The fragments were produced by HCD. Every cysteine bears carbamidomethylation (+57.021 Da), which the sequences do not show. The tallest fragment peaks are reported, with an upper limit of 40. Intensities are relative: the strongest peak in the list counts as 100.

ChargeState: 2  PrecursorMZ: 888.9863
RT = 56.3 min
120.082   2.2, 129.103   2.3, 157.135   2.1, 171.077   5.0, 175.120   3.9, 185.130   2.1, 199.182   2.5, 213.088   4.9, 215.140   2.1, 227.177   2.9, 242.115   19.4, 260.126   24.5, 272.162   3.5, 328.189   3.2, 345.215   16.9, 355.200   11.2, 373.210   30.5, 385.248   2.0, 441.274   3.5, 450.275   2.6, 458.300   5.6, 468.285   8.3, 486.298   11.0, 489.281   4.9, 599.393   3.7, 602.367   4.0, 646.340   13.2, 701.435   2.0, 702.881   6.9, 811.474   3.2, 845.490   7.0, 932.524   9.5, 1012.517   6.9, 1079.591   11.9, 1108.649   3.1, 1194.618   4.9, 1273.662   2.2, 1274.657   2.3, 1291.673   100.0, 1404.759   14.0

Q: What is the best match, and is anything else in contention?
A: TSAILPDFSGSVISNIR
Assignment confidence: 99%

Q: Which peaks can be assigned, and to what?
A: 1291.673 = y12, 373.210 = b4, 260.126 = b3, 242.115 = b3-H2O, 345.215 = a4, 1404.759 = y13, 646.340 = y12++, 1079.591 = y10, 355.200 = b4-H2O, 486.298 = b5, 932.524 = y9, 468.285 = b5-H2O, 845.490 = y8, 702.881 = y13++, 458.300 = a5, 171.077 = b2-H2O, 489.281 = y4, 213.088 = int. PD, 1194.618 = y11, 602.367 = y5, 175.120 = y1, 272.162 = int. SAI, 227.177 = int. IL, 199.182 = int. IL-CO, 1274.657 = y12-NH3, 120.082 = F immonium, 1273.662 = y12-H2O, 157.135 = int. AI-CO, 185.130 = int. AI, 385.248 = int. SAIL, 701.435 = y6

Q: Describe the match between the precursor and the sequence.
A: The theoretical m/z is 888.9782, which gives an error of +9.2 ppm.